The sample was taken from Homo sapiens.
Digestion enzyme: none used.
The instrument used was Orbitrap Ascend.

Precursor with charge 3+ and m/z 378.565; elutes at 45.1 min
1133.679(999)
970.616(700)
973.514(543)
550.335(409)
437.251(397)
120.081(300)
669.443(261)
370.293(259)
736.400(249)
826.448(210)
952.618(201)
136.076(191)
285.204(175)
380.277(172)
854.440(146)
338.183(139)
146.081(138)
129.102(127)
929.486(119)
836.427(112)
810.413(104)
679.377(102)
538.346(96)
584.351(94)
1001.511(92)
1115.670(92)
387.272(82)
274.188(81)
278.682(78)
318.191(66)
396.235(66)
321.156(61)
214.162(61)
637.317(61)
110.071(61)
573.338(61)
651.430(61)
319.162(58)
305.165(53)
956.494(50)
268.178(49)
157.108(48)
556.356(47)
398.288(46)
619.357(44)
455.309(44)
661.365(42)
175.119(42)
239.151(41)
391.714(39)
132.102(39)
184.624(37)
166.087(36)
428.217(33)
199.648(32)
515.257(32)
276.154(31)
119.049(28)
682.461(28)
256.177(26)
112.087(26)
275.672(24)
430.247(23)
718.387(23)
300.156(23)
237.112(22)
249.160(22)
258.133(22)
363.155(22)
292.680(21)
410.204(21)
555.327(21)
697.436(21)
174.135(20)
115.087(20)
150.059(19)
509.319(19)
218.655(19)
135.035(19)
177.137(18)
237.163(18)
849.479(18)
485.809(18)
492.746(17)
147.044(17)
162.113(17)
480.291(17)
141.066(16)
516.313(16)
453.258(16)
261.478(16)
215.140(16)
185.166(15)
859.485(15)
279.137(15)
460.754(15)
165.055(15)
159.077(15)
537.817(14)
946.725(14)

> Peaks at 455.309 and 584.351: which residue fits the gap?
The step is 129.042; glutamate (E) has residue mass 129.043 and matches it.

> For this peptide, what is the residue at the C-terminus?
Tyrosine, symbol Y.

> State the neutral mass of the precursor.
By the relation M = (m/z − 1.00728) × 3, M is 1132.673 Da.

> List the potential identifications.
{"RKIGELVRY": 0.99}

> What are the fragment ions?
112.087 → immonium R-NH3
136.076 → immonium Y
199.648 → b3^2
268.178 → b2-NH3
275.672 → y4^2
285.204 → b2
292.680 → b5^2
300.156 → int(IGE)
321.156 → y2-NH3
338.183 → y2
370.293 → a3
380.277 → b3-H2O
398.288 → b3
437.251 → y3
455.309 → b4
480.291 → y8-H2O^2
550.335 → y4
556.356 → a5
584.351 → b5
661.365 → y5-H2O
669.443 → a6
679.377 → y5
697.436 → b6
718.387 → y6-H2O
736.400 → y6
849.479 → y7
1133.679 → p